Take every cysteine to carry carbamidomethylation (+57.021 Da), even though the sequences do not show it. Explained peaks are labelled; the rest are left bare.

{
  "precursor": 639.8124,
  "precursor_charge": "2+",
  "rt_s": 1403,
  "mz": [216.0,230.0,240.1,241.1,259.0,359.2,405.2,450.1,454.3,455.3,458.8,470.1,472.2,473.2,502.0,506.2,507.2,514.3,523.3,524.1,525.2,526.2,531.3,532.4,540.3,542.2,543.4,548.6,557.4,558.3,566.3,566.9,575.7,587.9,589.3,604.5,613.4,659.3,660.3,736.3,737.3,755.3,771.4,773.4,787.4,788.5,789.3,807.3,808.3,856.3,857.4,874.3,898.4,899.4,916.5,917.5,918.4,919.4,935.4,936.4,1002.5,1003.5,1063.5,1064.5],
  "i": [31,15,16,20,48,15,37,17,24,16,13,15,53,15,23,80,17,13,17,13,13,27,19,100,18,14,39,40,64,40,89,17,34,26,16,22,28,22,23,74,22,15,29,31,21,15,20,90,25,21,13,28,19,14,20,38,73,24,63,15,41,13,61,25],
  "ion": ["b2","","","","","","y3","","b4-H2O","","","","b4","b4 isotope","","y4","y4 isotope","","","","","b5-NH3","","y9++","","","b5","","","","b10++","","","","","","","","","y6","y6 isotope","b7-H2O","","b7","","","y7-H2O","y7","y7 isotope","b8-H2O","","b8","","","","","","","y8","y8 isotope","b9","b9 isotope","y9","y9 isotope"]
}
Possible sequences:
* SQKQATETKEE 0.99
Molecular formula: C51H87N15O23 | Error: +0.3 ppm | Intensity explained: 54% | Backbone bonds with an ion: 8 of 10 | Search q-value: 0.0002 | From protein: Nascent polypeptide-associated complex subunit alpha (egd2, P87147) | Protein positions: 91-101 | Organism: Schizosaccharomyces pombe | Neutral mass: 1277.610 Da | Residues whose order the peaks leave open: S1-Q2, T6-E7

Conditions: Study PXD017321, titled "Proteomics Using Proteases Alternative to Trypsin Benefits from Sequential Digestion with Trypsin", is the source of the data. Origin (species): Schizosaccharomyces pombe OY26. The sample: strain: oy26; material: whole cell lysate; extract: in-gel digest with GluC. Cleavage enzyme: Glu-C. These are CID spectra acquired on LTQ Orbitrap Elite. The fragment scans are low resolution (about ±0.5 m/z).